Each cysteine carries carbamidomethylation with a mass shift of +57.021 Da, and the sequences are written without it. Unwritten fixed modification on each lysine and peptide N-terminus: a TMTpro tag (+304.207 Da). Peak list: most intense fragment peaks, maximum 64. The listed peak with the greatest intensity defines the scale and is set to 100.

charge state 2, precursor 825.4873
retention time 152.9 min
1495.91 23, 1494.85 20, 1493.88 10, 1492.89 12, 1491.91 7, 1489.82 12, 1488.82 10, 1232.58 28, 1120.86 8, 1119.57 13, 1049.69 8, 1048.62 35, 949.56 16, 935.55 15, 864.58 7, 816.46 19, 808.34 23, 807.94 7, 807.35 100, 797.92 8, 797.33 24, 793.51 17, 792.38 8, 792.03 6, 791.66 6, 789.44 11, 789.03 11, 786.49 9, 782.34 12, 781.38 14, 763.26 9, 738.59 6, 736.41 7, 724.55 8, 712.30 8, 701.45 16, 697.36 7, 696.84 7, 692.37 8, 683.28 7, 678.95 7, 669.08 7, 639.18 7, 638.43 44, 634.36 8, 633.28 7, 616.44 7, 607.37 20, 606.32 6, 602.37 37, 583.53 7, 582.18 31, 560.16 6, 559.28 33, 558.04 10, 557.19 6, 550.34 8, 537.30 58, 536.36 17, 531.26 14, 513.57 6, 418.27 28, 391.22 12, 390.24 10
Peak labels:
- 602.37: y5 or b3
- 1048.62: y9 or b7
- 1232.58: y11 or b9
- 418.27: b1 or y3
- 816.46: parent-H2O++
- 701.45: b4
- 949.56: y8
- 935.55: b6
- 531.26: b2
- 1119.57: y10
- 390.24: a1
- 786.49: y7
- 864.58: b5
- 683.28: b4-H2O
- 697.36: y6-H2O
Possible identities: {"LLAVYALPSWGR": "99%"}
Modifications: only the fixed ones
Formula: C73[13C]7H125N17[15N]2O18
Calculated monoisotopic mass: 1648.9626 Da
Bonds covered: 4 of 11
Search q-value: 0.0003
Taxon: Homo sapiens
Order not shown by the fragments: L1-L2, A3-V4, L7-R12

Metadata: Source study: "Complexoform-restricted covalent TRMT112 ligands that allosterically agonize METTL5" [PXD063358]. In terms of species, the sample is from Homo sapiens. Recorded for this sample: strain: Ramos; material: cells; extract: streptavidin enrichment of probe-labelled proteins (protein-directed ABPP); method: TMT multiplex, MS3, Orbitrap; multiplexed conditions: DMSO or competitors FWG-1A, FWG-1B, FWG-2A, FWG-2B (50 µM, 3 h) followed by alkyne probes FWG-3A, FWG-3B, FWG-4A, FWG-4B (10 µM, 1 h); fraction: 03. Enzyme: trypsin. Fragmentation | CID. Fragment tolerance: 0.5 m/z.